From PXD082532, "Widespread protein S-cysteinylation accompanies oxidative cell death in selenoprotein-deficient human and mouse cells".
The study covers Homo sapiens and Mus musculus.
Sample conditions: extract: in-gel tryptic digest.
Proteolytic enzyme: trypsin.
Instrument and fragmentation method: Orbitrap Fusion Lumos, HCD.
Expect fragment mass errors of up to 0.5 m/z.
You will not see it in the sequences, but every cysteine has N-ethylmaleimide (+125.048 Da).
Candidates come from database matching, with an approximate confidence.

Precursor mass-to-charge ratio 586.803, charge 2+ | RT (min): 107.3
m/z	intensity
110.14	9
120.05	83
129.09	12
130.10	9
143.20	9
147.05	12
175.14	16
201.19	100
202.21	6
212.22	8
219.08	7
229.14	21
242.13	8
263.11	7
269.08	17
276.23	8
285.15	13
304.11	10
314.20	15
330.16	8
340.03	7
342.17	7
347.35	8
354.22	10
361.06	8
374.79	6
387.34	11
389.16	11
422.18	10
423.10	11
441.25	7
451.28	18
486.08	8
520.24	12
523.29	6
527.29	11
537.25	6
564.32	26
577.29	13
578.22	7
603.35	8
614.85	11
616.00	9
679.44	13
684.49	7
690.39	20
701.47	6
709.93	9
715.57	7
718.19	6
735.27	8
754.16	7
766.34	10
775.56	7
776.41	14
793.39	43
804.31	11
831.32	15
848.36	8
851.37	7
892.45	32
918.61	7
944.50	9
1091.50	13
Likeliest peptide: CLLDTDVLR [very high]
Modified residues: only the fixed ones | Measured neutral mass: 1171.591 Da | Order taken from the database: T5-D6, V7-L8
Matched peaks: 175.14: y1, 201.19: a1, 314.20: a2, 342.17: b2, 387.34: y3, 603.35: y5, 701.47: y6-NH3, 718.19: y6, 831.32: y7, 944.50: y8